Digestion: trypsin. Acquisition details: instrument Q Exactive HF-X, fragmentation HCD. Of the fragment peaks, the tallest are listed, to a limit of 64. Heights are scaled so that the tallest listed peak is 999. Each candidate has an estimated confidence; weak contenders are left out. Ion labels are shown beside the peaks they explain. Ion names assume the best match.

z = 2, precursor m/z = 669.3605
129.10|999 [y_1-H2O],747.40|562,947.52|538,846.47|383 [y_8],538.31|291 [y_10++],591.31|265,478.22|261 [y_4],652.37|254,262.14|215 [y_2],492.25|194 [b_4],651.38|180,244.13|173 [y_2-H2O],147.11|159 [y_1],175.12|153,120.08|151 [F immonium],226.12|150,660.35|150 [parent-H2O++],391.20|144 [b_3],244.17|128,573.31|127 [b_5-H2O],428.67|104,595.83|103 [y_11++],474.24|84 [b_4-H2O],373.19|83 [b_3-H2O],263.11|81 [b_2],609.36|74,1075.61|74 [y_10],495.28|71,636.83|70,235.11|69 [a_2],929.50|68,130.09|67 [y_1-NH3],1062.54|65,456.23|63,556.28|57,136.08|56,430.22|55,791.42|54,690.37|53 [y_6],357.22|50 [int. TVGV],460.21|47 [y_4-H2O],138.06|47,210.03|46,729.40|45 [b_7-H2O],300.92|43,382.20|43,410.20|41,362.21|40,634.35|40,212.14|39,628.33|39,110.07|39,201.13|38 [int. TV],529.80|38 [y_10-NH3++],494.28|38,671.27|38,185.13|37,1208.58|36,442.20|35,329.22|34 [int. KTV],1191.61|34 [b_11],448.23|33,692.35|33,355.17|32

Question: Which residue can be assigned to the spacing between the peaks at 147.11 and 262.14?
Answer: The gap comes to 115.03. The residue that fits is aspartate (D), residue mass 115.03.

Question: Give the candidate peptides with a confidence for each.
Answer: FDKTVGVISEDK (99%)

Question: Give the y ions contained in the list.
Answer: y1, y2, y4, y6, y8, y10 and y11.

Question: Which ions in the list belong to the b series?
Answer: b2, b3, b4 and b11.